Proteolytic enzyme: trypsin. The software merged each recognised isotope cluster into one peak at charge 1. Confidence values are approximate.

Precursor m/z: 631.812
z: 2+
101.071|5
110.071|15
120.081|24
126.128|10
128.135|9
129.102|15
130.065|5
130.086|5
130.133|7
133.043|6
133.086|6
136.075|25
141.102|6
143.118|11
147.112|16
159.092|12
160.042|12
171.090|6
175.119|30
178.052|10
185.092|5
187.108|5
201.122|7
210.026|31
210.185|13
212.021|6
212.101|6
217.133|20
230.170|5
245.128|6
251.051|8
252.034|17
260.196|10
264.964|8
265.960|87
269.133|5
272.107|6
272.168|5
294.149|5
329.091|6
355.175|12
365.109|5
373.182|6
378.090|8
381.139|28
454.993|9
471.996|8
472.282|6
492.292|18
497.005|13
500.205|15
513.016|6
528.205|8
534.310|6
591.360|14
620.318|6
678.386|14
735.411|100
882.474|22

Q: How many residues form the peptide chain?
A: Residue count: 12.

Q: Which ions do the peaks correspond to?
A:
  175.12 y1 +R
  492.29 y4 +FAV
  591.36 y5 +V
  678.39 y6 +S
  735.41 y7 +G
  882.47 y8 +F
  381.14 b4
  528.21 b5 +F
  101.07 Q immonium
  120.08 F immonium

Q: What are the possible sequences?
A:
1. (-17.03)-QGDPFGSVFAVR | 0.99